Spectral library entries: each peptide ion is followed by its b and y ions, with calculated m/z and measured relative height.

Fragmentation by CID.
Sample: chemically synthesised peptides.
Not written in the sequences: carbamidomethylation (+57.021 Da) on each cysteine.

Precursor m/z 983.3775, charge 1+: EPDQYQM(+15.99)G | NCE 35
```text
351.133 / 0.75 (y3)
470.188 / 0.08 (b4)
514.197 / 1.00 (y4)
633.251 / 0.25 (b5)
642.255 / 0.50 (y5)
757.282 / 0.67 (y6)
761.310 / 0.58 (b6)
908.345 / 0.67 (b7)
```

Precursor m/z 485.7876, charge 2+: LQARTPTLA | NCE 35
```text
203.139 / 0.08 (y2)
242.150 / 0.19 (b2)
285.672 / 0.02 (b5 2+)
313.187 / 0.06 (b3)
384.722 / 0.20 (b7 2+)
401.239 / 0.08 (y4)
429.246 / 0.14 (y8 2+)
441.264 / 1.00 (b8 2+)
469.288 / 0.09 (b4)
502.287 / 0.02 (y5)
570.336 / 0.08 (b5)
658.388 / 0.07 (y6)
729.425 / 0.55 (y7)
768.436 / 0.24 (b7)
857.484 / 0.02 (y8)
881.520 / 0.02 (b8)
```

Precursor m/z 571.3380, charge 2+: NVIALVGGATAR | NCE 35
```text
175.119 / 0.02 (y1)
214.119 / 0.10 (b2)
246.156 / 0.08 (y2)
327.203 / 0.20 (b3)
347.204 / 0.20 (y3)
398.240 / 0.17 (b4)
418.241 / 0.11 (y4)
464.782 / 0.13 (y10 2+)
475.262 / 0.53 (y5)
511.324 / 0.30 (b5)
514.317 / 0.03 (y11 2+)
532.284 / 1.00 (y6)
610.392 / 0.64 (b6)
631.352 / 0.33 (y7)
667.414 / 0.19 (b7)
724.435 / 0.06 (b8)
744.436 / 0.20 (y8)
795.472 / 0.16 (b9)
815.473 / 0.30 (y9)
896.520 / 0.09 (b10)
928.557 / 0.30 (y10)
967.557 / 0.01 (b11)
```

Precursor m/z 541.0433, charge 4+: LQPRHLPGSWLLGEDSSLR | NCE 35
```text
175.119 / 0.04 (y1)
242.150 / 0.02 (b2)
288.203 / 0.07 (y2)
289.151 / 0.07 (y5 2+)
300.512 / 0.02 (b8 3+)
353.672 / 0.04 (y6 2+)
373.227 / 0.29 (b6 2+)
375.235 / 0.16 (y3)
382.183 / 0.48 (y7 2+)
421.753 / 0.02 (b7 2+)
438.725 / 0.32 (y8 2+)
462.267 / 0.29 (y4)
466.938 / 0.21 (b12 3+)
485.945 / 0.66 (b13 3+)
495.304 / 0.04 (b4)
528.960 / 0.62 (b14 3+)
567.302 / 0.21 (b15 3+)
577.294 / 0.59 (y5)
586.820 / 0.16 (b10 2+)
596.313 / 0.38 (b16 3+)
625.323 / 0.02 (b17 3+)
640.674 / 0.04 (y17 3+)
643.362 / 1.00 (b11 2+)
663.018 / 0.02 (b18 3+)
699.904 / 0.88 (b12 2+)
706.337 / 0.18 (y6)
708.859 / 0.02 (y13 2+)
728.415 / 0.46 (b13 2+)
745.447 / 0.20 (b6)
763.358 / 0.57 (y7)
765.402 / 0.07 (y14 2+)
792.936 / 0.21 (b14 2+)
850.449 / 0.05 (b15 2+)
876.442 / 0.05 (y8)
```

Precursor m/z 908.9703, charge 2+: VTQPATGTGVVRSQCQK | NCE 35
```text
435.202 / 0.03 (y3)
497.272 / 0.02 (b5)
502.769 / 0.01 (y8 2+)
563.261 / 0.02 (y4)
584.328 / 0.01 (b12 2+)
598.320 / 0.04 (b6)
610.314 / 0.01 (y11 2+)
627.844 / 0.01 (b13 2+)
650.293 / 0.06 (y5)
655.341 / 0.02 (b7)
660.838 / 0.04 (y12 2+)
691.873 / 0.02 (b14 2+)
696.357 / 0.03 (y13 2+)
744.883 / 1.00 (y14 2+)
756.389 / 0.05 (b8)
771.888 / 0.02 (b15 2+)
806.394 / 0.12 (y6)
808.912 / 0.09 (y15 2+)
813.410 / 0.01 (b9)
835.918 / 0.08 (b16 2+)
859.436 / 0.13 (y16 2+)
1004.531 / 0.05 (y8)
1011.547 / 0.03 (b11)
1061.552 / 0.12 (y9)
1162.600 / 0.08 (y10)
1167.648 / 0.08 (b12)
1219.621 / 0.22 (y11)
1254.680 / 0.04 (b13)
1320.669 / 0.11 (y12)
1382.739 / 0.07 (b14)
1391.706 / 0.04 (y13)
1488.759 / 0.34 (y14)
1542.769 / 0.02 (b15)
1616.817 / 0.02 (y15)
1670.828 / 0.02 (b16)
```

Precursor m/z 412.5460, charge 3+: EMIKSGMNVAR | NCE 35
```text
173.116 / 0.04 (y3 2+)
175.119 / 0.02 (y1)
230.137 / 0.20 (y4 2+)
246.156 / 0.52 (y2)
261.090 / 0.02 (b2)
295.658 / 0.05 (y5 2+)
324.168 / 0.04 (y6 2+)
345.224 / 0.19 (y3)
367.684 / 0.47 (y7 2+)
431.732 / 1.00 (y8 2+)
459.267 / 0.39 (y4)
488.274 / 0.26 (y9 2+)
553.794 / 0.04 (y10 2+)
590.308 / 0.03 (y5)
```

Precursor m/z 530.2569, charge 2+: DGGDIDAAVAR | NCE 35
```text
173.056 / 0.02 (b2)
175.119 / 0.08 (y1)
230.077 / 0.04 (b3)
244.153 / 0.02 (y5 2+)
246.156 / 0.18 (y2)
345.104 / 0.45 (b4)
415.722 / 0.04 (y8 2+)
416.262 / 0.21 (y4)
444.233 / 0.04 (y9 2+)
458.188 / 0.37 (b5)
487.299 / 0.29 (y5)
573.215 / 0.10 (b6)
602.326 / 1.00 (y6)
644.252 / 0.09 (b7)
715.289 / 0.44 (b8)
814.358 / 0.18 (b9)
830.437 / 0.07 (y8)
885.395 / 0.04 (b10)
887.458 / 0.04 (y9)
```

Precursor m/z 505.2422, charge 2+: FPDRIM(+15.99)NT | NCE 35
```text
234.108 / 0.05 (y2)
245.128 / 0.05 (b2)
315.174 / 0.04 (b5 2+)
360.155 / 0.08 (b3)
381.144 / 0.13 (y3)
383.182 / 0.02 (y6 2+)
388.692 / 0.07 (b6 2+)
431.708 / 1.00 (y7 2+)
445.713 / 0.44 (b7 2+)
494.228 / 0.10 (y4)
516.257 / 0.03 (b4)
629.341 / 0.15 (b5)
650.329 / 0.07 (y5)
765.356 / 0.16 (y6)
776.376 / 0.20 (b6)
862.409 / 0.10 (y7)
890.419 / 0.04 (b7)
```

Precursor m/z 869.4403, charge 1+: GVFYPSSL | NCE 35
```text
304.166 / 0.03 (b3)
403.219 / 1.00 (y4)
467.229 / 0.06 (b4)
564.282 / 0.07 (b5)
566.282 / 0.35 (y5)
651.314 / 0.09 (b6)
713.350 / 0.19 (y6)
738.346 / 0.28 (b7)
```